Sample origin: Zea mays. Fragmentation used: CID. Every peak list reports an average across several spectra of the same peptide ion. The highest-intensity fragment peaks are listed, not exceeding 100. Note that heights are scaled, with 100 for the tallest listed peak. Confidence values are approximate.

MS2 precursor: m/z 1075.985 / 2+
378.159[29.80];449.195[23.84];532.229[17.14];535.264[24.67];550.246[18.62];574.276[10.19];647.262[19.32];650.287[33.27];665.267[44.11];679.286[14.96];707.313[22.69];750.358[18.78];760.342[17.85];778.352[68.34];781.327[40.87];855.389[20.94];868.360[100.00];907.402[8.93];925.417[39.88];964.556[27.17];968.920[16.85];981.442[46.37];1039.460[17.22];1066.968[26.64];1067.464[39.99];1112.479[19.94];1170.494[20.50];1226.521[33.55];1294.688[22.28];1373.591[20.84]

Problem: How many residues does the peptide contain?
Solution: Length: 19 residues.

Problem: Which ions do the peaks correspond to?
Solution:
  535.264 y5
  650.287 y6 +D
  781.327 y7 +M
  868.360 y8 +S
  981.442 y9 +L
  1112.479 y10 +M
  1226.521 y11 +N
  1373.591 y12 +F
  968.920 y17++
  378.159 b3 +VDY
  449.195 b4 +A
  550.246 b5 +T
  665.267 b6 +D
  778.352 b7 +L
  925.417 b8 +F
  1039.460 b9 +N
  1170.494 b10 +M
  532.229 b5-H2O
  647.262 b6-H2O
  760.342 b7-H2O
  907.402 b8-H2O
  750.358 a7
  1066.968 precursor-H2O++
  1067.464 precursor-NH3++

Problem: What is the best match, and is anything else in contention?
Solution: VDYATDLFNMLSMDGTTEK, probability 99%

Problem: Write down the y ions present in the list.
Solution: y5, y6, y7, y8, y9, y10, y11, y12 and y17.

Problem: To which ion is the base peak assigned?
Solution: The ion at m/z 868.360 is y8, corresponding to the last 8 residues (SMDGTTEK), charge 1+.